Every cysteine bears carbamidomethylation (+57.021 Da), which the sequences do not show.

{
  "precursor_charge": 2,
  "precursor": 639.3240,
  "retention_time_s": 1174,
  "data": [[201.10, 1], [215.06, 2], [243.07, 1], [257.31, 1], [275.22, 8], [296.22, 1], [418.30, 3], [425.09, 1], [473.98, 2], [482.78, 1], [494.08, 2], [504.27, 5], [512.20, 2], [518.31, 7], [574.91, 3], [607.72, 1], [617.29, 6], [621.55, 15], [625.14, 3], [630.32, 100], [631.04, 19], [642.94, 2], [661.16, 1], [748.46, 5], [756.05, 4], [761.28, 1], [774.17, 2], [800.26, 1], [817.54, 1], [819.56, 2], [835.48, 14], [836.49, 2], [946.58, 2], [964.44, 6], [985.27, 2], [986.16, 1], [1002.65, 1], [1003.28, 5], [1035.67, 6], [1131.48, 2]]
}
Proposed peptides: {"ELAESMINDKK": "confident"}
Elemental formula: C53H92N14O20S
Monoisotopic mass: 1276.6333 Da
Bonds covered: 8 of 10
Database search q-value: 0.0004
Fragment matches: 630.32 precursor-H2O++ | 835.48 y7 | 275.22 y2 | 518.31 y9++ | 964.44 y8 | 617.29 y5 | 1035.67 y9 | 748.46 y6 | 504.27 y4 | 1003.28 b9 | 574.91 y10++ | 418.30 y7++ | 985.27 b9-H2O | 836.49 y7 M+1 | 986.16 b9-H2O M+1

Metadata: Species in the dataset: Acetobacterium wieringae and Anaerotignum neopropionicum DSM 3847. Conditions of this sample: strain: Acetobacterium wieringae strain JM + Anaerotignum neopropionicum DSM 3847; material: cell pellet; treatment: carbon monoxide with 20 mM acetate; medium: basal medium with 1 mM formate, 0.1 g/L yeast extract, 20 mM acetate, CO/N2/CO2 (50:30:20) headspace; time: day 15; extract: SDS lysate, in-gel trypsin digest; fraction: gel slice 2. Protein digestion was performed with trypsin. Setup: LTQ Orbitrap, CID. MS2 resolution: low (0.5 m/z tolerance).